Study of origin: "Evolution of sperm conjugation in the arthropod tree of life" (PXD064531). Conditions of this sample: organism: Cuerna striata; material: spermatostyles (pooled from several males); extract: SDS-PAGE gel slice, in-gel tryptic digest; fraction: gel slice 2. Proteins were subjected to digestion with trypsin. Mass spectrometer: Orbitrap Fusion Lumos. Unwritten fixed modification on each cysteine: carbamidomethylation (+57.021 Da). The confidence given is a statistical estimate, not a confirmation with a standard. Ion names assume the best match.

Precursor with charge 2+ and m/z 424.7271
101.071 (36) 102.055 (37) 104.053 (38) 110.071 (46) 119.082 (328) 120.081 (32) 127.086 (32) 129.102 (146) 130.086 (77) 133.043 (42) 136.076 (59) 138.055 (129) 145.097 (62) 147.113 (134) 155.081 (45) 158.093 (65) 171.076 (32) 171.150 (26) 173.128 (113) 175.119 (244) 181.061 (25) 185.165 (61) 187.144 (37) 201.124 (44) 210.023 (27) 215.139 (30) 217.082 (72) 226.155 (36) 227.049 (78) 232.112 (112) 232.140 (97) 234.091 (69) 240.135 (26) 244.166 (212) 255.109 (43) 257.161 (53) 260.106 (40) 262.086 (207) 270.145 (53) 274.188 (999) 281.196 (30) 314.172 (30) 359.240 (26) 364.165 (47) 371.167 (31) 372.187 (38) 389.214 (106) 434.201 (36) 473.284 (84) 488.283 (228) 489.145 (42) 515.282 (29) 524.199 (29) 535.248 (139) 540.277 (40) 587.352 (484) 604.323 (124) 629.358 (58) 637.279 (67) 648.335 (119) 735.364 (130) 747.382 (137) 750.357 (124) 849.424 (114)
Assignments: 175.119 = y1 +R | 232.140 = y2 +G | 434.201 = y4 +SD | 535.248 = y5 +T | 648.335 = y6 +I | 735.364 = y7 +S | 201.124 = b2 +LS | 158.093 = y1-NH3 | 173.128 = a2
Likeliest peptide: LSITSDGR
Match probability: 0.99
Modifications: none | Molecular formula: C34H61N11O14 | Calculated monoisotopic mass: 847.4399 Da | Matched intensity: 16% | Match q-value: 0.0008 | Protein match: Cyclic nucleotide-binding domain-containing protein (g.23208, A0A1B6ENL3)
Apparently also in the isolation window: TCVVDVR (2+, m/z 424.72): 262.086 = b2 | 274.188 = y2 | 389.214 = y3 | 488.283 = y4 | 587.352 = y5 | 747.382 = y6